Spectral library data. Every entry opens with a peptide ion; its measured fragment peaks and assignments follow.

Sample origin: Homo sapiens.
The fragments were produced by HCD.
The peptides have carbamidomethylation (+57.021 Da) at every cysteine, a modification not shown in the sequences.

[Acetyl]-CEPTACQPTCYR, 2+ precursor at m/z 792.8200
```text
101.071;9 = immonium Q
102.055;17 = immonium E
105.066;3
110.072;19
112.040;10
112.076;6
112.087;7 = immonium R-NH3
113.071;3
115.087;9
116.017;25
116.071;4
120.081;9
126.055;3
127.087;11
129.066;3
129.103;39
130.050;13
130.086;12
133.043;51 = immonium C(cam)
136.076;15 = immonium Y
139.050;7
141.102;3
145.097;6
147.113;7
155.082;6
157.097;3
158.092;6 = y1-NH3
159.113;3
161.038;3
169.097;7
169.133;6
171.113;20 = int(PT-CO)
175.053;14 = a1
175.119;30 = y1
178.065;16
179.048;8
181.061;3
181.097;26 = int(PT-H2O)
185.092;6
197.092;10
198.087;3
199.071;9
199.108;17 = int(PT)
203.049;40 = b1
209.092;6
212.103;3
214.119;5
224.105;2
230.059;3
240.134;3
241.081;13
246.127;3
252.134;16 = int(PTA-H2O)
255.146;3
266.114;3
270.145;8 = int(PTA)
282.145;3
287.172;3
289.096;10 = int(CQ)
292.130;11
310.141;12
321.067;3
332.092;13 = b2
335.135;3
335.172;3
338.183;11 = y2
339.078;3
339.167;3
341.128;6 = int(PTC-H2O)
359.137;7 = int(PTC)
363.165;3
381.176;9
430.175;6 = int(PTAC)
481.187;3 = y3-NH3
498.212;8 = y3
512.181;3 = b4-H2O
543.265;3
557.219;3
558.227;3
583.215;7 = b5-H2O
627.275;8 = y10 2+
678.300;3 = y5-H2O
679.280;11 = y5-NH3
696.313;100 = y5
807.351;12 = y6-NH3
824.375;23 = y6
926.408;9
967.370;3 = y7-NH3
968.385;3
984.401;36 = y7
1055.438;31 = y8
1085.514;8
1112.434;11
1114.415;3
1156.488;19 = y9
1166.456;2
1215.530;2
1235.541;3 = y10-H2O
1236.522;3 = y10-NH3
1253.547;33 = y10
```
Confidence in the match: 0.99

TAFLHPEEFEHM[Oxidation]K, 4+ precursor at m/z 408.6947
```text
110.072;71 = immonium H
120.081;100 = immonium F
127.087;9
129.103;7 = y1-H2O
138.067;2
145.098;79 = a2
147.114;2 = y1
155.082;2 = b2-H2O
166.061;15
173.093;24 = b2
178.135;2
184.108;2 = y3-CH4SO 2+
191.102;2
191.118;34 = int(AF-CO)
199.109;12 = int(PE-CO)
216.108;7 = y3 2+
219.114;12 = int(AF)
221.104;5
223.156;13 = int(LH-CO)
227.104;11 = int(PE)
230.151;6 = y2-CH4SO
233.165;24 = int(FL-CO)
234.124;17
235.119;11 = int(HP)
251.151;54 = int(LH)
261.160;4 = int(FL)
285.103;5 = int(HM[Oxidation])
294.148;18 = y2
298.665;2
333.492;2
333.824;2
346.152;4
354.165;2 = y5 2+
354.230;2
354.824;7 = y8 3+
356.146;9 = int(PEE)
367.209;9 = y3-CH4SO
377.183;2
379.180;4
380.210;9
398.220;36 = int(FLH)
400.511;17 = y9 3+
414.182;2 = y3-NH3
431.208;19 = y3
438.207;6 = y10 3+
441.264;2
458.683;4
465.896;7
469.258;5 = int(AFLH)
478.246;2
487.231;13 = y11 3+
490.728;3
496.258;2
499.735;32 = y8-CH4SO 2+
503.213;2 = int(PEEF)
510.910;5 = y12 3+
511.242;5 = y12 3+ M+1
522.729;5 = y8-H2O 2+
531.733;54 = y8 2+
542.240;4 = y4-H2O
543.231;2 = y4-NH3
559.259;9
560.255;11 = y4
568.264;17 = y9-CH4SO 2+
591.258;11 = y9-H2O 2+
591.759;11 = y9-H2O 2+ M+1
600.263;30 = y9 2+
624.320;4
624.805;2 = y10-CH4SO 2+
625.311;6
632.257;3 = int(PEEFE)
643.322;9 = y5-CH4SO
656.799;8 = y10 2+
657.301;9 = y10 2+ M+1
666.297;2
698.342;7 = y11-CH4SO 2+
698.839;8 = y11-CH4SO 2+ M+1
707.325;9 = y5
725.363;2
730.336;8 = y11 2+
751.307;4
753.357;9
769.317;10 = int(PEEFEH)
772.361;9 = y6-CH4SO
824.397;7
836.366;10 = y6
852.356;2
870.369;5
883.396;2
900.439;2
901.411;11 = y7-CH4SO
934.362;2
947.396;5 = y7-H2O
965.406;6 = y7
966.396;4
980.451;3
998.459;29 = y8-CH4SO
1029.467;2
1044.448;5 = y8-H2O
1062.459;30 = y8
```
Confidence in the match: 0.99

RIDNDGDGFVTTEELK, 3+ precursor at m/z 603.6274
```text
110.072;2
120.081;69 = immonium F
129.103;5 = y1-H2O
130.087;4 = y1-NH3
136.076;5
147.114;6 = y1
173.056;4 = int(DG)
173.129;3 = int(VT-CO)
175.108;2 = int(TT-CO)
177.103;7 = int(GF-CO)
185.093;3 = int(TT-H2O)
201.124;4 = int(VT)
203.103;4 = int(TT)
205.098;3 = int(GF)
219.150;4
230.078;3 = int(DN)
231.098;4 = int(TE)
259.093;4 = int(EE)
260.198;13 = y2
270.194;6 = b2
274.120;2
284.158;1
307.649;4 = b5 2+
314.135;3 = int(TTE-H2O)
331.142;2
332.146;2 = int(TTE)
336.160;2 = b6 2+
360.142;6 = int(TEE)
360.690;2 = y6 2+
371.230;6 = y3-H2O
372.179;2 = int(EEL)
385.163;3 = b7-NH3 2+
385.220;12 = b3
389.240;5 = y3
392.217;2
393.673;4 = b7 2+
401.222;2 = y7-H2O 2+
410.227;2 = y7 2+
413.671;4 = b8-NH3 2+
422.184;2 = b8 2+
443.180;3
455.201;3
461.189;11 = int(TTEE)
463.710;2
464.206;4
472.715;8
499.264;11 = b4
516.291;2
518.284;10 = y4
542.246;2
546.278;2
556.259;2
560.263;3
574.271;4
594.944;1
596.283;2 = b5-H2O
597.266;3 = b5-NH3
597.960;2 = precursor-NH3 3+
601.314;2
614.291;20 = b5
619.332;25 = y5
654.286;3 = b6-NH3
671.314;11 = b6
673.339;2
684.356;2
688.340;2
702.372;3 = y6-H2O
714.353;2
720.380;87 = y6
768.329;2 = b7-H2O
769.319;3 = b7-NH3
786.340;26 = b7
799.373;2
801.443;4 = y7-H2O
815.374;3
819.448;54 = y7
825.348;4 = b8-H2O
826.343;4 = b8-NH3
843.362;100 = b8
891.921;2
944.425;4
962.435;19 = a9
966.521;4 = y8
972.421;9 = b9-H2O
990.430;51 = b9
1023.541;4 = y9
1061.509;3 = a10
1089.495;5 = b10
```
Confidence in the match: 0.99

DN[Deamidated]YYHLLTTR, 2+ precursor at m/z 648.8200
```text
110.072;26 = immonium H
120.082;12
129.103;20
136.077;59 = immonium Y
147.114;7
157.097;6
158.093;2 = y1-NH3
159.092;4
173.130;9
175.120;24 = y1
186.088;4
197.129;4 = int(LT-H2O)
199.181;4
201.124;5
208.976;4
215.139;5 = int(LT)
217.137;2
223.157;7 = int(HL-CO)
226.119;5
230.079;14
231.063;10 = b2
233.093;2
242.152;8
244.130;4
251.104;10 = int(N[Deamidated]Y-CO)
251.152;9 = int(HL)
253.094;5
259.143;5 = y2-NH3
273.136;4 = int(YH-CO)
275.173;8
276.168;11 = y2
277.119;8
279.099;7 = int(N[Deamidated]Y)
284.104;5
299.140;5
301.131;16 = int(YH)
313.225;5
348.122;9
360.194;6 = y3-NH3
366.132;31 = a3
370.727;62 = y6 2+
377.217;31 = y3
391.206;4
393.142;4
394.128;17 = b3
414.219;7 = int(YHL)
415.209;5
425.219;4
449.210;8
452.259;37 = y7 2+
461.253;5
464.196;10 = int(YYH)
490.302;67 = y4
507.263;4
512.170;4
517.249;5
519.253;4
529.191;6
533.792;34 = y8 2+
535.262;7
538.299;4
542.231;2
551.224;4
555.251;16
574.335;5
579.220;4 = int(N[Deamidated]YYH)
582.793;5 = y9-NH3 2+
591.304;49 = y9 2+
592.293;7
603.388;100 = y5
619.280;7
620.349;5
630.340;5
631.300;6
631.800;6
639.814;19 = precursor-H2O 2+
640.803;10
666.255;12 = a5
667.248;4
677.227;4 = b5-NH3
687.383;8
694.250;14 = b5
702.403;10
721.319;4
723.418;5 = y6-NH3
740.446;99 = y6
742.443;5
779.341;4 = a6
794.850;6
805.387;4
807.335;12 = b6
829.395;2
831.358;18
903.510;71 = y7
909.454;4
920.414;5 = b7
946.384;4
956.445;5
966.387;7
1066.567;8 = y8
```
Confidence in the match: 0.99

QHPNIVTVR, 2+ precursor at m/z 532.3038
```text
110.071;5 = immonium H
166.061;2
175.119;4 = y1
176.082;3
201.123;1 = int(VT)
204.076;3
212.103;5 = int(PN)
218.149;1
220.119;19
221.103;18
248.114;21 = b2-H2O
249.098;36 = b2-NH3
266.125;6 = b2
320.135;3
325.187;3 = int(PNI)
375.235;4 = y3
399.745;6 = y7 2+
424.254;2 = int(PNIV)
459.269;2 = y8-H2O 2+
460.193;2 = b4-NH3
468.273;3 = y8 2+
474.303;6 = y4
503.235;2
523.298;12 = precursor-H2O 2+
523.793;12 = precursor-NH3 2+
545.286;1
573.277;2 = b5-NH3
587.388;4 = y5
701.429;7 = y6
754.455;1
780.468;1 = y7-H2O
781.460;2 = y7-NH3
798.482;100 = y7
```
Confidence in the match: 0.99